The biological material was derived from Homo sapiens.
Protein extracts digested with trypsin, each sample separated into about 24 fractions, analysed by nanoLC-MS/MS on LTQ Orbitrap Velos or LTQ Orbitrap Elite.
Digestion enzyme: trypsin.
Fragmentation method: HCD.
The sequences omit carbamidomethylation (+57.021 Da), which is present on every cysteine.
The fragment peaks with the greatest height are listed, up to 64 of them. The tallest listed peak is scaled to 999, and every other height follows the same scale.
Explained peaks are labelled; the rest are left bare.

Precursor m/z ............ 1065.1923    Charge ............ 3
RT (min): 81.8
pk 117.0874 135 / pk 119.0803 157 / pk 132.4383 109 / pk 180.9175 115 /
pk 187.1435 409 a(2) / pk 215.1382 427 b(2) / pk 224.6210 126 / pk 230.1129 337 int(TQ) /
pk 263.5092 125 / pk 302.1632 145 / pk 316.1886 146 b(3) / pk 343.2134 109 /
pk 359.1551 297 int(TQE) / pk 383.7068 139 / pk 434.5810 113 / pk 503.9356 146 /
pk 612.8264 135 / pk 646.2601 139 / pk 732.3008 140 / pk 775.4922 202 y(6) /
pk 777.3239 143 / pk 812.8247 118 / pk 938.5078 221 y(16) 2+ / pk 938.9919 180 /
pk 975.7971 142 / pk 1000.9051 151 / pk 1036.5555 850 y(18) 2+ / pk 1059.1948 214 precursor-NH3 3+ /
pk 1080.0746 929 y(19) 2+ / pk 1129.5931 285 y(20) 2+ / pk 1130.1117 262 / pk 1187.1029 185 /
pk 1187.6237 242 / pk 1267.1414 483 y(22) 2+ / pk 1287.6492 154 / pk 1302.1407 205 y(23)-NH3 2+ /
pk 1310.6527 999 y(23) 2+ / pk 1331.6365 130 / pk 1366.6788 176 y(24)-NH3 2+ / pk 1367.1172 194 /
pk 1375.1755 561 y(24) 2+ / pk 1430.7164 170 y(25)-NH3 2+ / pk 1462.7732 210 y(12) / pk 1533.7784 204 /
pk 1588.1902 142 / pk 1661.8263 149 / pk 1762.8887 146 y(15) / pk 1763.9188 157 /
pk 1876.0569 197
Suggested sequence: TLTQESCDVSPVLTQAMEALQDRPVLYK isolated at M+1
Match confidence: tentative
Close rivals: TLTQ[+0.9840]ESCDVSPVLTQAMEALQDRPVLYK (tentative)
Deamidation and a 13C precursor both add about 1 Da.
From protein: Conserved oligomeric Golgi complex subunit 6 (COG6, Q9Y2V7)
Species: Homo sapiens
Measured neutral mass: 3192.555 Da (M+1 peak)